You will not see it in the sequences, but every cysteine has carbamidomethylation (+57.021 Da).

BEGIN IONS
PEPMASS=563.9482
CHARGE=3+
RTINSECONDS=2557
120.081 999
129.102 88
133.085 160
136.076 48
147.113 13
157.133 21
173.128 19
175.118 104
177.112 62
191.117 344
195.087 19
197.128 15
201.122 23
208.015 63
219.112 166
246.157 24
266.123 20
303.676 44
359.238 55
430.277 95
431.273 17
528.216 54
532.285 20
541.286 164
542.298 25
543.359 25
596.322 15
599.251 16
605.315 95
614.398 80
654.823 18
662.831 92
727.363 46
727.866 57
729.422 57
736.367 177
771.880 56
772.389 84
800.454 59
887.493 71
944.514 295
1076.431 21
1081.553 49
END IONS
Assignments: 175.118 (y(1)), 246.157 (y(2)), 359.238 (y(3)), 430.277 (y(4)), 543.359 (y(5)), 614.398 (y(6)), 729.422 (y(7)), 800.454 (y(8)), 887.493 (y(9)), 944.514 (y(10)), 541.286 (y(11)^2+), 605.315 (y(13)^2+), 662.831 (y(14)^2+), 736.367 (y(15)^2+), 771.880 (y(16)^2+), 219.112 (b(2)), 1076.431 (b(11)), 532.285 (y(11)-H2O^2+), 596.322 (y(13)-H2O^2+), 727.363 (y(15)-H2O^2+), 191.117 (a(2)), 195.087 (int. HG), 266.123 (int. GAH), 120.081 (imm(F)), 727.866 (y(15)-H2O^2+ isotope), 772.389 (y(16)^2+ isotope)
Best match: FAFDGAHGSADALAIAR
Reliability: 99%
Modified residues: none; Calculated mass: 1688.8271 Da; Error: -2.5 ppm; Neutral mass: 1688.823 Da; Residues the ladder does not order: G5-A6

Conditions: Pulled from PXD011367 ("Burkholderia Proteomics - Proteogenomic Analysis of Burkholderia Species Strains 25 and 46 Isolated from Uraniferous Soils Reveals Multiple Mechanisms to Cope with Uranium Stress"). Organism(s): Burkholderia sp. H5.7(2011). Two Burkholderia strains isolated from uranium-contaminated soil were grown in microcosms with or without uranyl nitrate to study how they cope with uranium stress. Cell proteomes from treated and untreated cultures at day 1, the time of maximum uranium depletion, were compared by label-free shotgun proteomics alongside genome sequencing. Sample details: strain: SRS-46; genome: SAMN08567954; material: cells; treatment: untreated (no uranium); dose: 0 µM uranium; time: 1 day; medium: 4 M medium with 0.04% yeast extract. The protein sample was treated with trypsin for digestion. Run on Q Exactive.